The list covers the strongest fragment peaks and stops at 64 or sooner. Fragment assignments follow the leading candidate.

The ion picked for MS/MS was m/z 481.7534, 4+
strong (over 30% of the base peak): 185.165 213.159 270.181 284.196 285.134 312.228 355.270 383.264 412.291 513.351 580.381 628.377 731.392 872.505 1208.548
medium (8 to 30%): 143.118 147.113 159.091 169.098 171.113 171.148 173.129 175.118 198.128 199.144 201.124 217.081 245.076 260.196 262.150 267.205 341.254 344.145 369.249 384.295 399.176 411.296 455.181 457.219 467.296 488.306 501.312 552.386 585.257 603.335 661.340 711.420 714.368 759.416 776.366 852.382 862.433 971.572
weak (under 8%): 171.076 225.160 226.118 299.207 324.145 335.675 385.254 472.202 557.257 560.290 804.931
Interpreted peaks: 147.113 (y1) | 173.129 (a2) | 201.124 (b2) | 513.351 (y4) | 628.377 (y5) | 759.416 (y6) | 804.931 (y14++) | 872.505 (y7) | 971.572 (y8)
Top hit: VTDGTDNHLVLMDLRPK
Conf.: near certain
Modifications: none
Molecular formula: C82H138N24O27S
Backbone bonds with an ion: 8 of 16
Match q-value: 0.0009
Protein match: Serine hydroxymethyltransferase (NEMVEDRAFT_v1g129467, A7SS63)
Organism: Nematostella vectensis
Measured neutral mass: 1922.984 Da

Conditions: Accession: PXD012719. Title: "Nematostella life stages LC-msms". The sample analysed here came from Nematostella vectensis. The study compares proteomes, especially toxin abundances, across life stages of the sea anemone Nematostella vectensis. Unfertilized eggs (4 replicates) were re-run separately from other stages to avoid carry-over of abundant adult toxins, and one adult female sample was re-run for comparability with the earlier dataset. Proteins were proteolysed with trypsin. The mass spectrometer used for acquisition was Q Exactive. Processing: isotope clusters collapsed and converted to charge 1; other peaks left as measured.